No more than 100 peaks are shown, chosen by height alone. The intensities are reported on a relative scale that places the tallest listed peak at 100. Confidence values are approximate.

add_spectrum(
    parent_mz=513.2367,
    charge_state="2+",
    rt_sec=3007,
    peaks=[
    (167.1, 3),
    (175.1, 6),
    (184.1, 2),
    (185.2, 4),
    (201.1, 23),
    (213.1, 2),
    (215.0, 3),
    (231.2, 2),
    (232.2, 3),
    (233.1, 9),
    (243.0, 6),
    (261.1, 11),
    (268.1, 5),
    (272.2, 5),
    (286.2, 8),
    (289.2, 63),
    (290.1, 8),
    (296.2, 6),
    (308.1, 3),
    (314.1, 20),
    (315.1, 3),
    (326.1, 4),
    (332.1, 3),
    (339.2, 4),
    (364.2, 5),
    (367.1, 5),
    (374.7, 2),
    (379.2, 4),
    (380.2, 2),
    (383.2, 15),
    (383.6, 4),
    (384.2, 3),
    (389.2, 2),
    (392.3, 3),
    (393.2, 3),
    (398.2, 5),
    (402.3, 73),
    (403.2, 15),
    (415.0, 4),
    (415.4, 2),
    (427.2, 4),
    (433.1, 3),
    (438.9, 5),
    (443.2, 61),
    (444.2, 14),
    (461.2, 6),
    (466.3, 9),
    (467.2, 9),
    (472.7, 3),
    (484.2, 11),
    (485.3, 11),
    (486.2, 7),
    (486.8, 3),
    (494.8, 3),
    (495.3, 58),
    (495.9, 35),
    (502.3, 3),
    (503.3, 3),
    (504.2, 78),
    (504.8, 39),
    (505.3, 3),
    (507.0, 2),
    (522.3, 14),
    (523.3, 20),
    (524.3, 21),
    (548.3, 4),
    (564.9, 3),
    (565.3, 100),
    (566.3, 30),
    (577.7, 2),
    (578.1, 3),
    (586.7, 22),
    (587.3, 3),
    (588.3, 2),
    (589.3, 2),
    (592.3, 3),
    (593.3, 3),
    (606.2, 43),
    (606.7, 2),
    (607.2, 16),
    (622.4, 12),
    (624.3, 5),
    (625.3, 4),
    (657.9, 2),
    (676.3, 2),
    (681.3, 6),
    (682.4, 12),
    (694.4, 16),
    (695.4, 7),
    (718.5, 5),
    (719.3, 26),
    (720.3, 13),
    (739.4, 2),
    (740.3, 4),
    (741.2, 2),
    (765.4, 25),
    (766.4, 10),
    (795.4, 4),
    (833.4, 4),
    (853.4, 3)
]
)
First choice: EMAEYLNR, 99%
Molecular formula: C43H68N12O15S | Mass error: -5.8 ppm | Cleavages seen: 6 of 7 | Neutral mass: 1024.459 Da | Order not shown by the fragments: E1-M2
Ion assignments: y1 at 175.1, a2 at 233.1, b2-H2O at 243.0, b2 at 261.1, y2-NH3 at 272.2, y2 at 289.2, b3-H2O at 314.1, b3 at 332.1, y6 2+ at 383.2, y3 at 402.3, y3 M+1 at 403.2, b4-H2O at 443.2, b4-H2O M+1 at 444.2, b4 at 461.2, prec-H2O 2+ at 504.2, y4-NH3 at 548.3, y4 at 565.3, y4 M+1 at 566.3, b5-H2O at 606.2, b5 at 624.3, y5-H2O at 676.3, y5 at 694.4, y5 M+1 at 695.4, b6-H2O at 719.3, b6-H2O M+1 at 720.3, y6 at 765.4, y6 M+1 at 766.4, b7-H2O at 833.4

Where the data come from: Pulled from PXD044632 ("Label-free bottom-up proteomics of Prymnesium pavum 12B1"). Taxonomy: Prymnesium parvum. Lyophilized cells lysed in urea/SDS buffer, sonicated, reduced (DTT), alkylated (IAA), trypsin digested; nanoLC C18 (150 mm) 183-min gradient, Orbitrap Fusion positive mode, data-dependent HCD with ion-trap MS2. Recorded for this sample: strain: 12B1; material: lyophilized cell pellet; extract: tryptic peptides (urea/SDS lysate). The protease used was trypsin. Instrument: Orbitrap Fusion (fragmentation by CID). Fragment m/z values are accurate only to about 0.5.